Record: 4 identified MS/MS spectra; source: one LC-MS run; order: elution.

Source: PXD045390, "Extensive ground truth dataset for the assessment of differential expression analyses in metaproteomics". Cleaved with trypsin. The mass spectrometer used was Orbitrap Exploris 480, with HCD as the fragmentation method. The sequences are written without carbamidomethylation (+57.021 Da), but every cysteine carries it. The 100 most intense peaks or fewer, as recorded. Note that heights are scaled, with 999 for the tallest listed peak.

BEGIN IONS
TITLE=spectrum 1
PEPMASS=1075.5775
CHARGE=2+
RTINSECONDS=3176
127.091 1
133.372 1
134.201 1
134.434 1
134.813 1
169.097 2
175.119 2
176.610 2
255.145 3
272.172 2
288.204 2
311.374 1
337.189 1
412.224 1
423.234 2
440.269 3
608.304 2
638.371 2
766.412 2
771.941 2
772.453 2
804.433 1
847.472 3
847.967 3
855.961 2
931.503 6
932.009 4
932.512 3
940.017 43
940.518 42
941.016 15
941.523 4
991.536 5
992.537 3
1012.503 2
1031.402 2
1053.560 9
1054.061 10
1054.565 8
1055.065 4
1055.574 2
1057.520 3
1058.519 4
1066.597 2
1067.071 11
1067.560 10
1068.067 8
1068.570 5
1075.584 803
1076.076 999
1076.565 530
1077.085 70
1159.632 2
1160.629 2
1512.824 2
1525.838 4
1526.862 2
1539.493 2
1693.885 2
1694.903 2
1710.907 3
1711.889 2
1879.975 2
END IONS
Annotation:
1075.584 p²⁺
940.017 y18²⁺
940.518 y18²⁺ isotope
941.016 y18²⁺ 2nd isotope
1067.071 p-NH3²⁺
931.503 y18-NH3²⁺
991.536 y9
932.009 y18-NH3²⁺ isotope
1525.838 y14-NH3
941.523 y18²⁺ 3rd isotope
847.472 y16-NH3²⁺
255.145 y2-NH3
932.512 y18-NH3²⁺ 2nd isotope
847.967 y16-NH3²⁺ isotope
1710.907 b17
440.269 y4
992.537 y9 isotope
423.234 y4-NH3
855.961 b17²⁺
1694.903 b17-NH3 isotope
1512.824 b15
1159.632 b12
1693.885 b17-NH3
169.097 int. PA
638.371 y6
1160.629 b12 isotope
1066.597 p-H2O²⁺
771.941 y14²⁺
272.172 y2
608.304 b7
175.119 y1
766.412 y7
804.433 b9
337.189 int. PAPA
Ranked matches:
1) AAEPAPAPVQARPQQPTPAPR (probable, 90%)
Formula: C94H152N30O28
Intensity explained: 37%
Bonds covered: 9 of 20
Neutral mass: 2149.140 Da

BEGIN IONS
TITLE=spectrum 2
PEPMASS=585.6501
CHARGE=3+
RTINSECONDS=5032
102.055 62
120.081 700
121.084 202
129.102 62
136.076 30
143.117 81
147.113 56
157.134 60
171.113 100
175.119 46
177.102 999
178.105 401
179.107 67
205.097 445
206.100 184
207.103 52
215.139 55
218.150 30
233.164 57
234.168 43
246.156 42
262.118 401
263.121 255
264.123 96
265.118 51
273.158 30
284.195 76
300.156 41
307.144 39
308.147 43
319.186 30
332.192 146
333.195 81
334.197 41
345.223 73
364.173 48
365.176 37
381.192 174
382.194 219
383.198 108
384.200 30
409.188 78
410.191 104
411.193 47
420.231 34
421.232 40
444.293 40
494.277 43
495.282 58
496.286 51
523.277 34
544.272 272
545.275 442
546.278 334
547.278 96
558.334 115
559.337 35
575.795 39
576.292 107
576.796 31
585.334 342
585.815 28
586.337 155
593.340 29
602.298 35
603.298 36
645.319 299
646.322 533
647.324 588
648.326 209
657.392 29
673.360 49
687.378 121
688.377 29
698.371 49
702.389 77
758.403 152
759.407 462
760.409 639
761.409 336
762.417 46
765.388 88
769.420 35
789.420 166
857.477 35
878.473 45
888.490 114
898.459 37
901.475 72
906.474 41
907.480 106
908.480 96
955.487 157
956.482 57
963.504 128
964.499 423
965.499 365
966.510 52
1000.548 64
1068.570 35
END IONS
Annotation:
647.324 b12-H2O²⁺
955.487 b9
687.378 y6
558.334 y5
345.223 y3
102.055 imm E
157.134 a2
698.371 b6
175.119 y1
246.156 y2
300.156 b3
444.293 y4
898.459 b8
1068.570 b10
857.477 y8
769.420 b7
559.337 y5 isotope
688.377 y6 isotope
Ranked matches:
1) ALDRIEAEGLENVVAR (probable, 90%)
Formula: C74H127N23O26
Intensity explained: 11%
Bonds covered: 11 of 15
Neutral mass: 1753.928 Da
Likely interfering peptide: GLIVSGVLSGNR, 2+, precursor 586.34. Ions: b2 171.113, b3 284.195, y7 702.389, y8 789.420, y9 888.490

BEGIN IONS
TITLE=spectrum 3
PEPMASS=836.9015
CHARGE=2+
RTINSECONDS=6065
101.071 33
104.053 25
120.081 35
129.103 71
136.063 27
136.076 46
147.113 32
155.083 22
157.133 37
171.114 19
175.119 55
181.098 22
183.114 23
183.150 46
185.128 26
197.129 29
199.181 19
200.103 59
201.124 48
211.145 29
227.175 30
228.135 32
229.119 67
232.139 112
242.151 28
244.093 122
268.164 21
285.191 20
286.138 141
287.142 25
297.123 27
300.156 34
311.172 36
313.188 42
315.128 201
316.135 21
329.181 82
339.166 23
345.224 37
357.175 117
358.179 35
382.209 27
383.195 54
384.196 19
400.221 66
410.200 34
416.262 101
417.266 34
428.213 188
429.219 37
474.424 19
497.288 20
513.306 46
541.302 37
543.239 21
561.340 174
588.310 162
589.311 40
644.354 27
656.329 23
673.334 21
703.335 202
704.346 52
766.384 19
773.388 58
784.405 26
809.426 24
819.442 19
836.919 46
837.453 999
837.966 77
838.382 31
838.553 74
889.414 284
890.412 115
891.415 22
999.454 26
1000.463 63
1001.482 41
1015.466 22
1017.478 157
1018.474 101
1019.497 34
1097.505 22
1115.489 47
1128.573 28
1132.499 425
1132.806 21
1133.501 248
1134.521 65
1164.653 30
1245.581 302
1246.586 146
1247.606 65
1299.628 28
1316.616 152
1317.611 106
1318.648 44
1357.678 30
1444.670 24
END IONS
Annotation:
1132.499 y10
1245.581 y11
889.414 y8
1133.501 y10 isotope
703.335 y7
315.128 int. DGAA
428.213 b5
588.310 y6
1017.478 y9
1316.616 y12
1246.586 y11 isotope
286.138 b3
244.093 int. DQ
357.175 b4
890.412 y8 isotope
232.139 y2
1317.611 y12 isotope
416.262 y4
1018.474 y9 isotope
329.181 a4
229.119 b2
400.221 a5
200.103 int. GAA
175.119 y1
201.124 a2
1115.489 y10-NH3
313.188 int. GAAL
589.311 y6 isotope
429.219 b5 isotope
345.224 y3
157.133 int. AL-CO
541.302 b6
358.179 b4 isotope
410.200 b5-H2O
300.156 int. ALD
417.266 y4 isotope
101.071 imm Q
242.151 int. ALG
185.128 int. AL
999.454 y9-H2O
287.142 b3 isotope
1444.670 y14
339.166 b4-H2O
656.329 b7
891.415 y8 2nd isotope
316.135 int. DGAA isotope
171.114 int. LG
766.384 b8-H2O
Ranked matches:
1) LDGAALDQWDGDALGR (confident, 99%)
Formula: C71H109N21O26
Intensity explained: 60%
Bonds covered: 13 of 15
Neutral mass: 1671.788 Da

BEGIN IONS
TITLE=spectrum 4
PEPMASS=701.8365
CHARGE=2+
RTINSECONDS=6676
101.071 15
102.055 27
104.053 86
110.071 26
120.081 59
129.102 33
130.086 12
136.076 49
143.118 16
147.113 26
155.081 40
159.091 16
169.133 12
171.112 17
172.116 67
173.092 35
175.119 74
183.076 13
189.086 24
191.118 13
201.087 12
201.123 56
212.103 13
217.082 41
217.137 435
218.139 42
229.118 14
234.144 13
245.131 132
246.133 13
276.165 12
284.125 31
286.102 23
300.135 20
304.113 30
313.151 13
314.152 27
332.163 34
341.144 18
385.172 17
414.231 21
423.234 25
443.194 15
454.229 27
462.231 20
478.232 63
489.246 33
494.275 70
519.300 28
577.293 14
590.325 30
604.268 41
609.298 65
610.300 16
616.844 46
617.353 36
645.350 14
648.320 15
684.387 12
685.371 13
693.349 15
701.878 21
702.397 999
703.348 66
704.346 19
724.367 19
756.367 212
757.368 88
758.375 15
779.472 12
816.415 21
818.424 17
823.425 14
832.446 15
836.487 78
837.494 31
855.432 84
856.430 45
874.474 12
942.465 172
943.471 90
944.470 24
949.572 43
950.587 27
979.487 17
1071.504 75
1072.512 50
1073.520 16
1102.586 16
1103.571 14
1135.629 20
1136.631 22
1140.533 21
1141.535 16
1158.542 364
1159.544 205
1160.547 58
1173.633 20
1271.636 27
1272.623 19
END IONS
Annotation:
217.137 a2
1158.542 y10
756.367 y6
1159.544 y10 isotope
942.465 y8
245.131 b2
943.471 y8 isotope
757.368 y6 isotope
104.053 imm M
855.432 y7
1071.504 y9
175.119 y1
494.275 y4
609.298 y5
120.081 imm F
1160.547 y10 2nd isotope
201.123 int. LS
1072.512 y9 isotope
856.430 y7 isotope
218.139 a2 isotope
217.082 int. SE
332.163 b3
304.113 int. SES
1271.636 y11
102.055 imm E
314.152 b3-H2O
423.234 y3
189.086 int. SE-CO
944.470 y8 2nd isotope
286.102 int. SES-H2O
1140.533 y10-H2O
610.300 y5 isotope
1141.535 y10-H2O isotope
1073.520 y9 2nd isotope
758.375 y6 2nd isotope
443.194 b4-H2O
246.133 b2 isotope
276.165 y2
Ranked matches:
1) MLSESVFDAFTR (confident, 99%)
Formula: C62H95N15O20S
Intensity explained: 54%
Bonds covered: 11 of 11
Neutral mass: 1401.658 Da
Likely interfering peptide: LGPGEIGFITASIK, 2+, precursor 701.90. Ions: y1 147.113, b2 171.112, b5 454.229, y8 836.487, y9 949.572, y11 1135.629